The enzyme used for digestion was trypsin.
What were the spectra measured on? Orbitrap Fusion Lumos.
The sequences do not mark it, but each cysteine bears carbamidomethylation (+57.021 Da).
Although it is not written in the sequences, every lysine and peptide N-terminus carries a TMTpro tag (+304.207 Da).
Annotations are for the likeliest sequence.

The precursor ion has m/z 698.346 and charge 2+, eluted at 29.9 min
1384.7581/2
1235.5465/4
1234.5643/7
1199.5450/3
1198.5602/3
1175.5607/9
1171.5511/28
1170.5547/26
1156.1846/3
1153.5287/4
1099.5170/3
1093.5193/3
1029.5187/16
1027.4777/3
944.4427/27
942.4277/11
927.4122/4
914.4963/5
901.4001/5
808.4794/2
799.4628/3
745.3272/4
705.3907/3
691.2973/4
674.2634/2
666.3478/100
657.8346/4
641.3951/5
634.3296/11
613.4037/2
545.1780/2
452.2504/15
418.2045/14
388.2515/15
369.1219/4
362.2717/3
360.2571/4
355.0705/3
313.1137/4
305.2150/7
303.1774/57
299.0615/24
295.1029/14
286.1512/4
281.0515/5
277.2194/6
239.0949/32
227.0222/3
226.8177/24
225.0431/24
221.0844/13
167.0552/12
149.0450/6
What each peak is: y2 +QR 303.1774; y3 +D 418.2045; y6 +SAD 691.2973; y9 +PGV 944.4427; b1 +M(ox) 452.2504; b4 +PGV 705.3907; b8 1093.5193; y2-NH3 286.1512; y9-NH3 927.4122; b4-CH4SO 641.3951; b6-CH4SO 799.4628; b7-CH4SO 914.4963; b8-CH4SO 1029.5187; precursor-CH4SO++ 666.3478; tag ion 305.2150
First choice: M(ox)PGVSADDQR
Est. probability: 0.90
Close rivals: -
PTMs: oxidation on M1
Molecular formula: C50[13C]7H95N15[15N]2O21S
Stretches of unproven order: P2-V4, S5-D7, Q9-R10